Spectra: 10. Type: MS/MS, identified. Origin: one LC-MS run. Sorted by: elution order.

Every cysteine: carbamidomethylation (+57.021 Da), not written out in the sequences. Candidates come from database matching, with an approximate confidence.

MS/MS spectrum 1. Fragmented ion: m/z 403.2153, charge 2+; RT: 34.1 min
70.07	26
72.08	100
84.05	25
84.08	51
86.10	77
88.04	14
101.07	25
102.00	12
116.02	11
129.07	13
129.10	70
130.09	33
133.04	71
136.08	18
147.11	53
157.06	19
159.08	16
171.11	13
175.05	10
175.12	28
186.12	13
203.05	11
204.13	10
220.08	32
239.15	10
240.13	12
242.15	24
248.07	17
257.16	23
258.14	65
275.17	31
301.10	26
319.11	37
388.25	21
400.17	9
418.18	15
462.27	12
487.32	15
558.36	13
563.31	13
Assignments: 147.11 y1 +K, 275.17 y2 +Q, 388.25 y3 +I, 487.32 y4 +V, 558.36 y5 +A, 248.07 b2 +CS, 319.11 b3 +A, 418.18 b4 +V, 129.10 y1-H2O, 130.09 y1-NH3, 257.16 y2-H2O, 258.14 y2-NH3, 301.10 b3-H2O, 400.17 b4-H2O, 133.04 a1, 220.08 a2, 159.08 SA internal, 171.11 AV internal, 242.15 IQ internal, 72.08 imm(V), 84.05 imm(Q-NH3), 84.08 imm(K-NH3), 86.10 imm(L/I), 101.07 imm(Q)
Candidates, best first:
1. CSAVIQK - 99%
Modifications: only the fixed ones
Mass error: -0.4 ppm
Backbone bonds with an ion: 5 of 6
Measured neutral mass: 804.416 Da

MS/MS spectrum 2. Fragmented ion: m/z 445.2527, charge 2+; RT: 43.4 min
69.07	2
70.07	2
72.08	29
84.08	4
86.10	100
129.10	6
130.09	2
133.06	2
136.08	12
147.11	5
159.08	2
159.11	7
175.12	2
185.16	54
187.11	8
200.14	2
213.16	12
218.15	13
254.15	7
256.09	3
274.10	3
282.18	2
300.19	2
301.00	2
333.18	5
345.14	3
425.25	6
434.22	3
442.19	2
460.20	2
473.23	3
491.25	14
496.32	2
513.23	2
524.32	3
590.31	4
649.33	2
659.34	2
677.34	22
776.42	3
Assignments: 147.11 y1 +K, 218.15 y2 +A, 333.18 y3 +D, 434.22 y4 +T, 491.25 y5 +G, 590.31 y6 +V, 677.34 y7 +S, 776.42 y8 +V, 213.16 b2 +IV, 300.19 b3 +S, 129.10 y1-H2O, 130.09 y1-NH3, 200.14 y2-H2O, 473.23 y5-H2O, 659.34 y7-H2O, 282.18 b3-H2O, 185.16 a2, 159.08 GT internal, 159.11 VS-CO internal, 187.11 VS internal, 256.09 GTD-H2O internal, 274.10 GTD internal, 345.14 GTDA internal, 72.08 imm(V), 84.08 imm(K-NH3), 86.10 imm(L/I)
Candidates, best first:
1. IVSVGTDAK - 99%
Modifications: none
Mass error: -0.9 ppm
Backbone bonds with an ion: 8 of 8
Measured neutral mass: 888.491 Da

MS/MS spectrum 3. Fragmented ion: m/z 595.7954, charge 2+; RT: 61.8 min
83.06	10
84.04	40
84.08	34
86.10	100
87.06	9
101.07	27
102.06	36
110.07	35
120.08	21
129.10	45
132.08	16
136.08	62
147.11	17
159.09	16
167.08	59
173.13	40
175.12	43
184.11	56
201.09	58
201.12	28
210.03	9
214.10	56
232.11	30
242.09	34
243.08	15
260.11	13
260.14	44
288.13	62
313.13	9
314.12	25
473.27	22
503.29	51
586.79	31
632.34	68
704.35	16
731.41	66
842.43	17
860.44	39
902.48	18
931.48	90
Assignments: 175.12 y1 +R, 503.29 y4 +TNL, 632.34 y5 +E, 731.41 y6 +V, 860.44 y7 +E, 931.48 y8 +A, 260.11 b2 +QM, 842.43 y7-H2O, 242.09 b2-H2O, 243.08 b2-NH3, 313.13 b3-H2O, 314.12 b3-NH3, 101.07 a1, 232.11 a2, 586.79 p-H2O^2, 201.09 AE internal, 84.04 imm(E-H2O), 86.10 imm(L/I), 87.06 imm(N), 102.06 imm(E)
Candidates, best first:
1. QMAEVETNLR - 99%
Modifications: none
Mass error: +0.1 ppm
Backbone bonds with an ion: 6 of 9
Measured neutral mass: 1189.576 Da

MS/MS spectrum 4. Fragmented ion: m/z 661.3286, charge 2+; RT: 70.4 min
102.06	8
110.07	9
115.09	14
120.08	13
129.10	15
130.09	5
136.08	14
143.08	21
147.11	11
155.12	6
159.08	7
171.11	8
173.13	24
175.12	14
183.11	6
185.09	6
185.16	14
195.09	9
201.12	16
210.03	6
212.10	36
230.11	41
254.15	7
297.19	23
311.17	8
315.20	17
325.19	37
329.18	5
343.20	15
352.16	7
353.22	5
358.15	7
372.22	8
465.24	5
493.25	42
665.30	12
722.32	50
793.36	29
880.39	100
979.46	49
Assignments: 175.12 y1 +R, 493.25 y5, 665.30 y7 +GD, 722.32 y8 +G, 793.36 y9 +A, 880.39 y10 +S, 979.46 y11 +V, 143.08 b2 +AA, 230.11 b3 +S, 343.20 b4 +I, 212.10 b3-H2O, 325.19 b4-H2O, 115.09 a2, 315.20 a4, 159.08 AS internal, 173.13 SI-CO internal, 183.11 SI-H2O internal, 201.12 SI internal, 120.08 imm(F)
Candidates, best first:
1. AASIVSAGGDFGGGR - 99%
Modifications: none
Mass error: +0.3 ppm
Backbone bonds with an ion: 9 of 14
Measured neutral mass: 1320.643 Da

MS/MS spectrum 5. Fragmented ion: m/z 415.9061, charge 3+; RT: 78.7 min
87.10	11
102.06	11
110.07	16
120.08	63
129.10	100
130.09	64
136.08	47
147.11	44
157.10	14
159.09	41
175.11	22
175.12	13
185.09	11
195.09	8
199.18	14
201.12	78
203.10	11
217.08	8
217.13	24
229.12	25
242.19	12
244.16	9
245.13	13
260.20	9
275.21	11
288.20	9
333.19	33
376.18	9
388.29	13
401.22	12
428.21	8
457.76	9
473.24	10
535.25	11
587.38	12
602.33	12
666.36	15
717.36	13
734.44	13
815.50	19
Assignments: 147.11 y1 +K, 275.21 y2 +K, 388.29 y3 +L, 815.50 y7, 203.10 b2 +TT, 129.10 y1-H2O, 130.09 y1-NH3, 185.09 b2-H2O, 175.11 a2, 428.21 IANE internal, 102.06 imm(E)
Candidates, best first:
1. TTDIANEILKK - 99%
Modifications: none
Mass error: -0.9 ppm
Backbone bonds with an ion: 5 of 10
Organism: Glycine max
Measured neutral mass: 1244.696 Da

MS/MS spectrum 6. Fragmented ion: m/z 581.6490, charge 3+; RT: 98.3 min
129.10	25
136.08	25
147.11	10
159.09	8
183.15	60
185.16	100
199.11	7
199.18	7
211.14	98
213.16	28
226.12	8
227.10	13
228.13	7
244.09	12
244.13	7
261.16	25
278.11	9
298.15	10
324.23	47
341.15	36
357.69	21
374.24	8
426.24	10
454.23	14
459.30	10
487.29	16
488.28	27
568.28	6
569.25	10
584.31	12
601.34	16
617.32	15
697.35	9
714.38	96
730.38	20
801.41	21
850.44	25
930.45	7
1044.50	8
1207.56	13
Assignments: 147.11 y1 +K, 261.16 y2 +N, 374.24 y3 +L, 488.28 y4 +N, 617.32 y5 +E, 714.38 y6 +P, 357.69 y6^2, 801.41 y7 +S, 930.45 y8 +E, 1044.50 y9 +N, 1207.56 y10 +Y, 213.16 b2 +VI, 129.10 y1-H2O, 244.13 y2-NH3, 697.35 y6-NH3, 185.16 a2, 183.15 IP-CO internal, 199.11 PE-CO internal, 211.14 IP internal, 227.10 PE internal, 228.13 NL internal, 244.09 NE internal, 278.11 YN internal, 324.23 IPL internal, 341.15 PEN internal, 454.23 PENL internal, 487.29 PLIY internal, 568.28 PENLN internal, 601.34 PLIYN internal, 730.38 PLIYNE internal, 136.08 imm(Y)
Candidates, best first:
1. VIPLIYNESPENLNK - 99%
Modifications: none
Mass error: +0.1 ppm
Backbone bonds with an ion: 11 of 14
Measured neutral mass: 1741.925 Da

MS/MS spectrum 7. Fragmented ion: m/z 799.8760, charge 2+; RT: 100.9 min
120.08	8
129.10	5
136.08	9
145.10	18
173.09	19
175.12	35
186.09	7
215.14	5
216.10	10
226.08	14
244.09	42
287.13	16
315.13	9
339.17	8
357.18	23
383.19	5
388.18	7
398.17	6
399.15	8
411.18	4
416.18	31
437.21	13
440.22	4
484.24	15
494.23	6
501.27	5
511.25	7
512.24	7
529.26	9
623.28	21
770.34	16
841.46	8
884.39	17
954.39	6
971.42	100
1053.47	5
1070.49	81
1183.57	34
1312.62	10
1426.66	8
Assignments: 175.12 y1 +R, 437.21 y3 +FD, 623.28 y5 +GE, 770.34 y6 +F, 884.39 y7 +N, 971.42 y8 +S, 1070.49 y9 +V, 1183.57 y10 +L, 1312.62 y11 +E, 1426.66 y12 +N, 173.09 b2 +TA, 287.13 b3 +N, 416.18 b4 +E, 529.26 b5 +L, 954.39 y8-NH3, 1053.47 y9-NH3, 398.17 b4-H2O, 399.15 b4-NH3, 511.25 b5-H2O, 512.24 b5-NH3, 145.10 a2, 388.18 a4, 501.27 a5, 186.09 AN internal, 216.10 NE-CO internal, 226.08 NE-H2O internal, 244.09 NE internal, 315.13 ANE internal, 339.17 NEL-H2O internal, 357.18 NEL internal, 120.08 imm(F)
Candidates, best first:
1. TANELVSNFGEFDR - 99%
Modifications: none
Mass error: +0.1 ppm
Backbone bonds with an ion: 10 of 13
Organism: Glycine max
Measured neutral mass: 1597.737 Da

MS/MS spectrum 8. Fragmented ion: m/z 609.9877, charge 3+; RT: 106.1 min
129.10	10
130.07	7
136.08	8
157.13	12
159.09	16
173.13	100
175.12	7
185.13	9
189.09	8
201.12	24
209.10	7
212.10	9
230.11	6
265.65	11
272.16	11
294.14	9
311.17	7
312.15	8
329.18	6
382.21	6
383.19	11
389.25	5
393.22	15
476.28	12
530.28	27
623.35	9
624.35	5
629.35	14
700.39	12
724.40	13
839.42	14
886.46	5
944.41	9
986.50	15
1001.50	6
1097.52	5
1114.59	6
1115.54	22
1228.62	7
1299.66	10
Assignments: 389.25 y3 +NKK, 476.28 y4 +S, 623.35 y5 +F, 724.40 y6 +T, 839.42 y7 +D, 986.50 y8 +F, 1115.54 y9 +E, 1228.62 y10 +I, 1299.66 y11 +A, 201.12 b2 +SL, 329.18 b3 +Q, 129.10 y1-H2O, 1097.52 y9-H2O, 311.17 b3-H2O, 312.15 b3-NH3, 173.13 a2, 157.13 AI-CO internal, 185.13 AI internal, 212.10 QT-H2O internal, 230.11 QT internal, 272.16 TVA internal
Candidates, best first:
1. SLQTVAIEFDTFSNKK - 99%
Modifications: none
Mass error: -0.1 ppm
Backbone bonds with an ion: 11 of 15
Measured neutral mass: 1826.941 Da
Apparently also in the isolation window: SEQAHYLDWAVHAFR/3 at m/z 610.63, with 175.12 y1, 393.22 y3, 530.28 y4, 629.35 y5, 700.39 y6, 886.46 y7, 944.41 b8, 1114.59 y9

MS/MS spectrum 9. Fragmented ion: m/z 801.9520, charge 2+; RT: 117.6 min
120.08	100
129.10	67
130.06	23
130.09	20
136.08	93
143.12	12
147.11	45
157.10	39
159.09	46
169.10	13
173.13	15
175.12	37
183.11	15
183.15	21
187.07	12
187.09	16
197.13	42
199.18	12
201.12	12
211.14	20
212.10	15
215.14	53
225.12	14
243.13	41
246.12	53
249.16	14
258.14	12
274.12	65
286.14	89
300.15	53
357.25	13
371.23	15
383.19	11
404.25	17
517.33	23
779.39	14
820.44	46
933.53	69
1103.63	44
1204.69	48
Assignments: 147.11 y1 +K, 404.25 y4 +GSL, 517.33 y5 +L, 820.44 y8 +TSD, 933.53 y9 +L, 1103.63 y11 +GL, 1204.69 y12 +T, 157.10 b2 +VG, 286.14 b3 +E, 130.09 y1-NH3, 129.10 a2, 258.14 a3, 300.15 GEL internal, 371.23 LGSL internal
Candidates, best first:
1. VGELTGLLTSDLGSLK - 99%
Modifications: none
Mass error: +1.2 ppm
Backbone bonds with an ion: 9 of 15
Organism: Glycine max
Measured neutral mass: 1601.889 Da

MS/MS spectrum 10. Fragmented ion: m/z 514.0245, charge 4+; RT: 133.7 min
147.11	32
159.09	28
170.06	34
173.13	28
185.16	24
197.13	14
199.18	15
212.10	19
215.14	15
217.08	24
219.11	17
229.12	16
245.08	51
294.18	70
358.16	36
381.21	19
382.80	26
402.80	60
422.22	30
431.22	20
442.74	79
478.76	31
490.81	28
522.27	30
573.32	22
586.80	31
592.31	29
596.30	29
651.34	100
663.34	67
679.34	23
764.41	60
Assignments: 147.11 y1 +K, 294.18 y2 +F, 651.34 y5 +DEL, 764.41 y6 +L, 219.11 b2 +FA, 663.34 b6, 431.22 b8^2 +PT, 422.22 b8-H2O^2, 478.76 b9-H2O^2, 522.27 b10-H2O^2, 586.80 b11-H2O^2, 197.13 TL-H2O internal, 215.14 TL internal, 217.08 SE internal, 229.12 EV internal, 245.08 DE internal, 358.16 LDE internal
Candidates, best first:
1. FAVHAHPTLSEVLDELFK - 90%
Modifications: none
Mass error: +0.4 ppm
Backbone bonds with an ion: 7 of 17
Measured neutral mass: 2052.069 Da

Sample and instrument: The sample under study is from Glycine max. Sample conditions: material: leaf; setting: growth chamber, vermiculite; time: 28 days after planting. Digestion: trypsin. Instrument used: Q Exactive HF.